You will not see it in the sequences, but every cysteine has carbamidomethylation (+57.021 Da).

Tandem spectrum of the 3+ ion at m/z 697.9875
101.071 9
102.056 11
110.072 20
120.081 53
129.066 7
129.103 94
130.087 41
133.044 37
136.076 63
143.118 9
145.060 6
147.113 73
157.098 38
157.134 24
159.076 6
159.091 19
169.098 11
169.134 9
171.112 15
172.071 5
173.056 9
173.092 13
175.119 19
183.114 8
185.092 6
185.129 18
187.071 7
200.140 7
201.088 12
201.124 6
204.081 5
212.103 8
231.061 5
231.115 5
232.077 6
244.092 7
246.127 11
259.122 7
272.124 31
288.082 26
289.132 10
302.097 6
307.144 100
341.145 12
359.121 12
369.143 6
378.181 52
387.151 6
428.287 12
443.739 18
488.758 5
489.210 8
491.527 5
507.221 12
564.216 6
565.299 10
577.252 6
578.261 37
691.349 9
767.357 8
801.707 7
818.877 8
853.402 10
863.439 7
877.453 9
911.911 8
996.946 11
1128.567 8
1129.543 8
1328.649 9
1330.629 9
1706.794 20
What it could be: {"VGDDATWDRAENALAEACK": "very high, 99%"}
Mods: only the fixed ones | Elemental formula: C86H134N26O33S | Error: +3.8 ppm | Share of listed intensity explained: 64% | Backbone bonds with an ion: 11 of 18 | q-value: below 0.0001 | From protein: Threonine--tRNA ligase (thrS, A0AA87NLQ4)
Peak labels:
102.056: Imm-E
129.103: a2
130.087: y1-NH3
133.044: Imm-C(cam)
145.060: int GD-CO
147.113: y1
157.098: b2
157.134: int AL-CO
159.076: int DA-CO
159.091: Imm-W
173.056: int GD
173.092: int AT
185.129: int AL
187.071: int DA
201.088: int AE
204.081: int AC-CO
231.061: int DD
232.077: int AC
244.092: int EN
272.124: b3
288.082: int GDD
289.132: y2-H2O
302.097: int DDA
307.144: y2
359.121: int GDDA
369.143: b4-H2O
378.181: y3
387.151: b4
489.210: y4-H2O
507.221: y4
578.261: y5
691.349: y6
767.357: y13^2
853.402: y15^2
996.946: y18^2

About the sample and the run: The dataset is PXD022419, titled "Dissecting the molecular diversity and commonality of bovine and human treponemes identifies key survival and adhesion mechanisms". Experimental condition: material: cell pellet. The sample was digested using trypsin. The spectra were recorded on Q Exactive.